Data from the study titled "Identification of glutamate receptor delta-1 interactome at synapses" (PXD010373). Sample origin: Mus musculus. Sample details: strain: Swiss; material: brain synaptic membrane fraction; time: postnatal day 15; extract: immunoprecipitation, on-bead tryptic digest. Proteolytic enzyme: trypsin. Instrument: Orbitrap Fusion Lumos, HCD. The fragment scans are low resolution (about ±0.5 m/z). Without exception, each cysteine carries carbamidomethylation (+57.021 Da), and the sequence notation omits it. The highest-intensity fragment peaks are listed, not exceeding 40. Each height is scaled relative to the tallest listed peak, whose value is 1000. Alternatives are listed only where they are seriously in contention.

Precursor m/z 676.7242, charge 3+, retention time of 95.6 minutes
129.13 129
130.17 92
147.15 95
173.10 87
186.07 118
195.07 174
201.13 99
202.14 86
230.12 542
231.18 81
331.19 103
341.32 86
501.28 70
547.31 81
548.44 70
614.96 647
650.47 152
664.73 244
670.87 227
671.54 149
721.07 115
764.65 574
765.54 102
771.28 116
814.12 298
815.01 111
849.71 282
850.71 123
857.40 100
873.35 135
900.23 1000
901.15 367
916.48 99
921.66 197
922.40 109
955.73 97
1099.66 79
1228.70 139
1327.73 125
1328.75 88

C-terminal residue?
K = lysine.

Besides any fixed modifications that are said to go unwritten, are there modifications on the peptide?
No modification to report.

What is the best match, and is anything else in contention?
1) TQTAVSIVEEDLKLLQLK, probability 99%

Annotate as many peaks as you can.
y16²⁺ (900.23) | y10²⁺ (614.96) | y13²⁺ or b14²⁺ (764.65) | b2 (230.12) | y14²⁺ (814.12) | y15²⁺ (849.71) | y11²⁺ (664.73) | precursor-H2O³⁺ (670.87) | y10 (1228.70) | y1-H2O (129.13) | y11 (1327.73) | y12²⁺ (721.07) | b3 (331.19) | y1 (147.15) | y11 M+1 (1328.75) | y9 (1099.66)